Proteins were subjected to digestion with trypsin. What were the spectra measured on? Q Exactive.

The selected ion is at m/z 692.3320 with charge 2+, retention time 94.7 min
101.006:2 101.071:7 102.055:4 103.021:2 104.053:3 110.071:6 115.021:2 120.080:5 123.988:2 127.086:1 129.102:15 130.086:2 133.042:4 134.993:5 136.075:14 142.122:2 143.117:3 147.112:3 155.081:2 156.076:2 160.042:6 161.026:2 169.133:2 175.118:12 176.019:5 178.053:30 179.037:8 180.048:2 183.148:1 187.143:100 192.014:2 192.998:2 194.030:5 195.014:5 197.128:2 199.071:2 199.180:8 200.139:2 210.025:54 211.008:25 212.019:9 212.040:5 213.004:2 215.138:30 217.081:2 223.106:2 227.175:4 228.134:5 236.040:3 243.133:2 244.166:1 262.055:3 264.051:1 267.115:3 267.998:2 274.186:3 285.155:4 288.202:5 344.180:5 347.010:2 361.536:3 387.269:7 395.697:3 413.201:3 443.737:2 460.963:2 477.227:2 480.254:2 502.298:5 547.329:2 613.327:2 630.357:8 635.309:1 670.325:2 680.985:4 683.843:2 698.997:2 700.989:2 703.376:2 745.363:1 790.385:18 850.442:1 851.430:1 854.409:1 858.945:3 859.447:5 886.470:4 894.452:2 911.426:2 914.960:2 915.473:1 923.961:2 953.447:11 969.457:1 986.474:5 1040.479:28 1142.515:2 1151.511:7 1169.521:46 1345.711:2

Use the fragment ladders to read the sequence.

Taking the precursor at m/z 692.3320 with its charge of 2+, we get a neutral mass of 1382.649 Da.

Starting from water plus a proton (19.018), the y series reads from the C-terminus:
y1 175.118: +156.100 = R
y2 288.202: +113.084 = L/I
y3 387.269: +99.067 = V
y4 502.298: +115.029 = D
y5 630.357: +128.059 = Q
y6 790.385: +160.028 = C(+57.02)
y7 953.447: +163.062 = Y
y8 1040.479: +87.032 = S
y9 1169.521: +129.042 = E
Difference between MH+ and the last y ion: 214.14 = possibly L/I + T

b-ion series, N-terminus onward, starting at 1.007 (a proton):
b2 215.138: +214.131 = possibly L/I + T
b3 344.180: +129.042 = E

Sequence with mass gaps: {214.131}ESYC(+57.02)QDVLR. Mass does not tell L from I, so L stands for either.

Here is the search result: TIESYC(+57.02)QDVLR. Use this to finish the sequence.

Gap 214.131 -> TI (214.132)
Calculated mass 1382.650 Da; observed 1382.649 Da.

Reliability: 0.99
Annotation: y1 +R = 175.118 | y2 +L = 288.202 | y3 +V = 387.269 | y4 +D = 502.298 | y5 +Q = 630.357 | y6 +C(+57.02) = 790.385 | y6^2+ = 395.697 | y7 +Y = 953.447 | y7^2+ = 477.227 | y8 +S = 1040.479 | y9 +E = 1169.521 | b2 +TI = 215.138 | b3 +E = 344.180 | y5-NH3 = 613.327 | y9-H2O = 1151.511 | b2-H2O = 197.128 | b4-H2O = 413.201 | a2 = 187.143 | ES-H2O internal = 199.071 | ES internal = 217.081 | IE internal = 243.133 | Q immonium = 101.071 | E immonium = 102.055 | C(cam) immonium = 133.042 | Y immonium = 136.075